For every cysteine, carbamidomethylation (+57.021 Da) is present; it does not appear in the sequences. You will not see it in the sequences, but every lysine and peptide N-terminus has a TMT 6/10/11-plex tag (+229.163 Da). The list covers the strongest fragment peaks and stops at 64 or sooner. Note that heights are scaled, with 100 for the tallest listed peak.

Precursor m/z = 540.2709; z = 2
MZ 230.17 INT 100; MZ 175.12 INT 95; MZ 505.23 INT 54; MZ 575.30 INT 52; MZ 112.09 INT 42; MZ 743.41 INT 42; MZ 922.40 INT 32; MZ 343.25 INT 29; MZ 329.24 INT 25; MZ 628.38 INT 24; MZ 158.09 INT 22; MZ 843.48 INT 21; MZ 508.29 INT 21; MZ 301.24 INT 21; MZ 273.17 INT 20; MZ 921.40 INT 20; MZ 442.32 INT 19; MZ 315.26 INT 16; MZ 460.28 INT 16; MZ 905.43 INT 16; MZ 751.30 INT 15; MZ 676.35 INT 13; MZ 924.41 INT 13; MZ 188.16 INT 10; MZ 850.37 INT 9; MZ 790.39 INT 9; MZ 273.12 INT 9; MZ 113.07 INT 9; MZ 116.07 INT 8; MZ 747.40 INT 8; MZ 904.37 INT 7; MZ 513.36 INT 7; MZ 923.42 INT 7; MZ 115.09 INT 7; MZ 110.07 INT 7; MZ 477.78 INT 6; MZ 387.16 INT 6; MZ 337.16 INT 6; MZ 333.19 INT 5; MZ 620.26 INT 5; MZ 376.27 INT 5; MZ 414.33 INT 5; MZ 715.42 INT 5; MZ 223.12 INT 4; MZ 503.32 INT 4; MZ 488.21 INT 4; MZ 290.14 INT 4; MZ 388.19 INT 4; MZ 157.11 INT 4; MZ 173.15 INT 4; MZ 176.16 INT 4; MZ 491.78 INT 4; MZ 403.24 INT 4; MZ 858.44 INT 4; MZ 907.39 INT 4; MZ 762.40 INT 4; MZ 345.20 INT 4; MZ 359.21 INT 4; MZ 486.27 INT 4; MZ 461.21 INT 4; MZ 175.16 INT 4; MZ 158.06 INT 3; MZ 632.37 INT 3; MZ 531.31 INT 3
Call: VMDTNDR
ID confidence: near certain, 99%
PTMs: only the fixed ones; Molecular formula: C40[13C]4H75N12[15N]O16S; Monoisotopic mass: 1078.5280 Da; Precursor mass error: -0.7 ppm; Backbone bonds with an ion: 6 of 6; Protein: Formate--tetrahydrofolate ligase (CHLRE_13g566000v5, A0A2K3CZE0); Location: 234-240; Protein's organism: Chlamydomonas reinhardtii; Residues whose order the peaks leave open: none
Identified fragments: 112.09 = R-NH3 immonium, 157.11 = y1-H2O, 158.09 = y1-NH3, 175.12 = y1, 230.17 = cleaved tag, 273.12 = y2-NH3, 290.14 = y2, 301.24 = a1, 329.24 = b1, 387.16 = y3-NH3, 460.28 = b2, 488.21 = y4-NH3, 505.23 = y4, 575.30 = b3, 620.26 = y5, 676.35 = b4, 751.30 = y6, 762.40 = a5, 790.39 = b5, 905.43 = b6

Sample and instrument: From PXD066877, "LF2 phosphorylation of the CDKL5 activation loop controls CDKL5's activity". Origin (species): Chlamydomonas reinhardtii. Recorded for this sample: method: TMT 6-plex, Q Exactive Plus. Protein cleavage by trypsin. The spectra were recorded with HCD fragmentation.